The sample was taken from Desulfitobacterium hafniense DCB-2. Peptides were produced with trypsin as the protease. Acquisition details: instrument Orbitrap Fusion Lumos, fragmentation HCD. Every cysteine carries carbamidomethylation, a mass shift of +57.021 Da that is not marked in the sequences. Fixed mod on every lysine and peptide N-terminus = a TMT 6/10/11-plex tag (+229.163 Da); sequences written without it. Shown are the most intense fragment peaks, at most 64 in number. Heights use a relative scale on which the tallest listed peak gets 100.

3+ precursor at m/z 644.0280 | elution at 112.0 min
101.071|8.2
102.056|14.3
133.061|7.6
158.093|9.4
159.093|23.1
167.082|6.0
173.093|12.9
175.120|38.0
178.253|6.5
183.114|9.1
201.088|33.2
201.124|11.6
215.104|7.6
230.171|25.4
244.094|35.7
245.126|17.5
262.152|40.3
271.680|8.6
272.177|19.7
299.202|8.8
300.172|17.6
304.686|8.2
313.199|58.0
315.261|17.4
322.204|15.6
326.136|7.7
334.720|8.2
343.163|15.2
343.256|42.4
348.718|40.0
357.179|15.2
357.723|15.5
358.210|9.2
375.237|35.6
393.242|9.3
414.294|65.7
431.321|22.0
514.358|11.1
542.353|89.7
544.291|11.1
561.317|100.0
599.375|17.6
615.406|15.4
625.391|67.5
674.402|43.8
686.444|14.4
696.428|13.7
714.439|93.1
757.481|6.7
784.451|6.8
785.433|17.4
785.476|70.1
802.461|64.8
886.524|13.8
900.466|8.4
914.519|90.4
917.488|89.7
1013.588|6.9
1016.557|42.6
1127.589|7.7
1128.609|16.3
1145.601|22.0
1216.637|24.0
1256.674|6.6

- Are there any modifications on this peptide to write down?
  Negative.

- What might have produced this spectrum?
  1) IAQTAAEVDQIWLSR (99%)

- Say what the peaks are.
  y(4) 561.317
b(5) 714.439
b(7) 914.519
b(3) 542.353
y(7) 917.488
b(6) 785.476
b(4)-H2O 625.391
b(2) 414.294
y(6) 802.461
y(5) 674.402
y(8) 1016.557
b(1) 343.256
y(2) 262.152
y(1) 175.120
internal DQ 244.094
y(3) 375.237
internal AE 201.088
tag ion 230.171
y(10) 1216.637
imm(W) 159.093
y(9) 1145.601
internal IW-CO 272.177
internal IW 300.172
y(2)-NH3 245.126
y(6)-NH3 785.433
a(1) 315.261
b(9) 1128.609
internal VDQ 343.163
internal DQI 357.179
a(5) 686.444
imm(E) 102.056
a(7) 886.524
b(5)-H2O 696.428
internal TA 173.093
internal LS 201.124
y(4)-NH3 544.291
a(3) 514.358
y(1)-NH3 158.093
y(3)-NH3 358.210
internal LS-H2O 183.114
y(7)-NH3 900.466
imm(Q) 101.071
y(9)-H2O 1127.589
internal VD 215.104
b(8) 1013.588
y(6)-H2O 784.451
a(6) 757.481
b(10) 1256.674

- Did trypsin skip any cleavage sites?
  The peptide contains none.

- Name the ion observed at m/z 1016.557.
  m/z 1016.557, ion y(8), the last 8 residues (VDQIWLSR), charge 1+.

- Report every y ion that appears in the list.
  y1, y2, y3, y4, y5, y6, y7, y8, y9 and y10.